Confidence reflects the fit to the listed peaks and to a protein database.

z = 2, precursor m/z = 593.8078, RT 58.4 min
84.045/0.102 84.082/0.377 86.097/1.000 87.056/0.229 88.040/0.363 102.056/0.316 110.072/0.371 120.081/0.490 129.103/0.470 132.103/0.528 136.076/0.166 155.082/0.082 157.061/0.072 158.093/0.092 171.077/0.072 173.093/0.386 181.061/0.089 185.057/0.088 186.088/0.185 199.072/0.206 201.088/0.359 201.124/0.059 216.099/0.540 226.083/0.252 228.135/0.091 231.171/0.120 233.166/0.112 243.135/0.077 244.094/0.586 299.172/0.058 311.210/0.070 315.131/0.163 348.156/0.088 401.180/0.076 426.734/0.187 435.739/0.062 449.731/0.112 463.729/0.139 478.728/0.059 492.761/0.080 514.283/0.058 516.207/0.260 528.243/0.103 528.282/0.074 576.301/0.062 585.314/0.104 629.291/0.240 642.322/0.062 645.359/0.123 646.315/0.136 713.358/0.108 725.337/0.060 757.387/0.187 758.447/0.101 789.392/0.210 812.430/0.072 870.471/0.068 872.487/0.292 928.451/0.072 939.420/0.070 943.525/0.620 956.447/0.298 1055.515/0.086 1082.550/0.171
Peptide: NEANLREEVL
Posterior probability: 0.99
Also possible: none
From protein: Programmed cell death 6-interacting protein (PDCD6IP, Q8WUM4) | Residues: 644-653 | Precursor neutral mass: 1185.601 Da | Order not shown by the fragments: N1-E2, R6-E8
Peak identities:
86.097  imm. L/I
943.525  y8
244.094  b2
216.099  a2
132.103  y1
173.093  internal-EA-CO
201.088  internal-EA
102.056  imm. E
956.447  b8
872.487  y7
226.083  b2-H2O
87.056  a1
186.088  internal-AN
315.131  b3
645.359  y5
231.171  y2
84.045  imm. E-H2O
758.447  y6
158.093  internal-AN-CO
228.135  internal-NL
1055.515  b9
528.282  internal-LREE
928.451  a8
939.420  b8-NH3
478.728  b8++
299.172  internal-ANL
Another precursor seems to contribute: REDDIKINAL/2 at m/z 593.83, with b3 401.180, b4 516.207, b5 629.291, b6 757.387, b7 870.471

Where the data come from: The origin of the sample is Homo sapiens. The sample: strain: HAP1; material: cultured cells; extract: HLA class I immunopeptides (W6/32 immunoprecipitation). Keep in mind that nobody digested this sample with a protease before measuring it. Recorded with HCD fragmentation (instrument: Q Exactive HF).